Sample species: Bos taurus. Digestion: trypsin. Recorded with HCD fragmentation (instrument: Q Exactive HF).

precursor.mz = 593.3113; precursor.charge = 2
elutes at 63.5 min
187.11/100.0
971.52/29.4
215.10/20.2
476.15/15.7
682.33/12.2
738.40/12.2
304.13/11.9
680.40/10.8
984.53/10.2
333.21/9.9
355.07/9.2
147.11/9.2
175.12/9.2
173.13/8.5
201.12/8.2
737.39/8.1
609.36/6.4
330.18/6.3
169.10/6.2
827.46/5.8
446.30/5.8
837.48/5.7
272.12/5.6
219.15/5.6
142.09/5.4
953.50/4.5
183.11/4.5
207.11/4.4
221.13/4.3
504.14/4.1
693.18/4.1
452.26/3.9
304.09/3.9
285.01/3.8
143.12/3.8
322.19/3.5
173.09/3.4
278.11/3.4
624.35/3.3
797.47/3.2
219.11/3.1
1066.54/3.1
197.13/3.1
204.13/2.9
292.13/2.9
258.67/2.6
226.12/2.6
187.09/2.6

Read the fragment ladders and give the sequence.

Given a precursor m/z of 593.3113 and a charge of 2+, the neutral mass equals 1184.608 Da.

y series, read from the C-terminus, beginning at water plus a proton (19.018):
y1 147.11: +128.09 = K
y3 333.21: +186.10 = a gap (could be S + V, in either order)
y4 446.30: +113.09 = L/I
y5 609.36: +163.06 = Y
y6 680.40: +71.04 = A
y7 827.46: +147.06 = F
y9 971.52: +144.06 = a gap (could be G + S, in either order)
Between the last y ion and the whole peptide (MH+): 214.10 = a gap (could be D + V, in either order)

Take a proton (1.007) as the start and read the b series from the N-terminus:
b2 215.10: +214.09 = a gap (could be D + V, in either order)
b3 272.12: +57.02 = G

Across the two ladders, b 272.12 to the complement of y 827.46: 87.04 = S

Sequence with mass gaps: [214.09]GSFAYL[186.10]K. Any L could be I.

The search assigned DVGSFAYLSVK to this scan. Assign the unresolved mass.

214.09 = DV (calculated 214.095)
186.10 = SV (calculated 186.100)
The peptide's calculated mass is 1184.608 Da.

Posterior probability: 99%
Peak assignments: y1 (147.11); y3 (333.21); y4 (446.30); y5 (609.36); y6 (680.40); y7 (827.46); y9 (971.52); b2 (215.10); b3 (272.12); y9-H2O (953.50); a2 (187.11); internal LS-CO (173.13); internal LS-H2O (183.11); internal LS (201.12); internal FA (219.11); internal GSF (292.13)